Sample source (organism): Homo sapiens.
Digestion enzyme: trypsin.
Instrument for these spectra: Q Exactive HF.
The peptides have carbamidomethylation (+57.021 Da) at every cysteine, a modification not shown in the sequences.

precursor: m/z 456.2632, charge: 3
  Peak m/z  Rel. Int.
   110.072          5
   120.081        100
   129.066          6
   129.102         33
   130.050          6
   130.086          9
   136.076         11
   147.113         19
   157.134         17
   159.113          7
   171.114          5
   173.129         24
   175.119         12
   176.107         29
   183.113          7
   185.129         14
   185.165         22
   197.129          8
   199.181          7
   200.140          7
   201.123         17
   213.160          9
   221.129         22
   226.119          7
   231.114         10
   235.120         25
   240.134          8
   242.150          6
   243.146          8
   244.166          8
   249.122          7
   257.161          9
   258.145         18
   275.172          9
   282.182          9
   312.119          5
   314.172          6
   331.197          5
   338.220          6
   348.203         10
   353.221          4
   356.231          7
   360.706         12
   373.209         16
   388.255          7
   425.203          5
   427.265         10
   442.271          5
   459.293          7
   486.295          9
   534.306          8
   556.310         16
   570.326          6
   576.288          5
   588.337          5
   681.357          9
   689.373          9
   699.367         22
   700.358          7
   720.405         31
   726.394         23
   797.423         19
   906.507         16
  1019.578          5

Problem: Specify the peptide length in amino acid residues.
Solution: 12 amino acid residues.

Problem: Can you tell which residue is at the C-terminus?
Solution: Lysine [K].

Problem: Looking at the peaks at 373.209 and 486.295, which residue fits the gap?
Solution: Observed difference: 113.086. Matching residue: leucine or isoleucine (L/I). Residue mass: 113.084.

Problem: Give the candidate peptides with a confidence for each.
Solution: FTVISVPHLPEK (secure, 99%)

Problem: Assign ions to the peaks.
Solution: imm F (120.08), y1-H2O (129.10), y6 (720.41), a2 (221.13), y1 (147.11), y2-H2O (258.15), y8 (906.51), y3 (373.21), y6^2 (360.71), b2-H2O (231.11), internal-PHL (348.20), y4 (486.30), y1-NH3 (130.09), b2 (249.12), imm H (110.07)

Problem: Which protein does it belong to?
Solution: Sorting nexin-33 (SNX33, Q8WV41), residues 281 to 292.

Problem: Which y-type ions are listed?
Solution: y1, y3, y4, y6 and y8.